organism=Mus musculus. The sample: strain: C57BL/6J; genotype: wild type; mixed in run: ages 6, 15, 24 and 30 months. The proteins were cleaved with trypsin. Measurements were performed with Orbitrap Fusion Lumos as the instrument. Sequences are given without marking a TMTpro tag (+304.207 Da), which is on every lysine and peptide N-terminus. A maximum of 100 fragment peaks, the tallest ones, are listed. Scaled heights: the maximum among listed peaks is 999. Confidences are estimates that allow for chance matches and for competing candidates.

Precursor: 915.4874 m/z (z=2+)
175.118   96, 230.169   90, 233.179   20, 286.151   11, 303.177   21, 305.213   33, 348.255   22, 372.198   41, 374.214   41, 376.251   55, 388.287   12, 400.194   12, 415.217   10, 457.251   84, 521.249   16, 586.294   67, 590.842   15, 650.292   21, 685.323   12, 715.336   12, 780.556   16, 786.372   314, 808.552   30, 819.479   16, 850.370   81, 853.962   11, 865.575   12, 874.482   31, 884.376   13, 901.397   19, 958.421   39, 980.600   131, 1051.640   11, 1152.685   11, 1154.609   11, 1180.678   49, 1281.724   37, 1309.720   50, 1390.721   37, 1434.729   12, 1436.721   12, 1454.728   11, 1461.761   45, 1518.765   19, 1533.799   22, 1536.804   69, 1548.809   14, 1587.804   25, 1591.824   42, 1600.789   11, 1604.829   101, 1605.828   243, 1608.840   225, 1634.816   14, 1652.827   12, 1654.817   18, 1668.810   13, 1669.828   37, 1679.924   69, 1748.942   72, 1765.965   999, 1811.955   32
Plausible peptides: {"AKGDAEEM(+15.99)AQR": "99%"}
Mods: oxidation on M8 | Formula: C63[13C]14H130N18[15N]4O26S | Theoretical neutral mass: 1828.9598 Da | Backbone bonds with an ion: 10 of 10 | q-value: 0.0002 | Taxon: Mus musculus | Observed mass: 1828.960 Da
Labelled peaks: 786.372 -> y7-CH4SO | 980.600 -> b4 | 175.118 -> y1 | 457.251 -> y4-CH4SO | 850.370 -> y7 | 586.294 -> y5-CH4SO | 376.251 -> b1 | 1309.720 -> b7 | 1180.678 -> b6 | 374.214 -> y3 | 958.421 -> y9-CH4SO | 1281.724 -> a7 | 1390.721 -> y10-CH4SO | 305.213 -> cleaved tag | 808.552 -> b2 | 348.255 -> a1 | 650.292 -> y5 | 303.177 -> y2 | 901.397 -> y8-CH4SO | 780.556 -> a2 | 521.249 -> y4 | 590.842 -> b6++ | 715.336 -> y6-CH4SO | 1436.721 -> y10-H2O | 865.575 -> b3 | 286.151 -> y2-NH3 | 1454.728 -> y10 | 1152.685 -> a6 | 1051.640 -> b5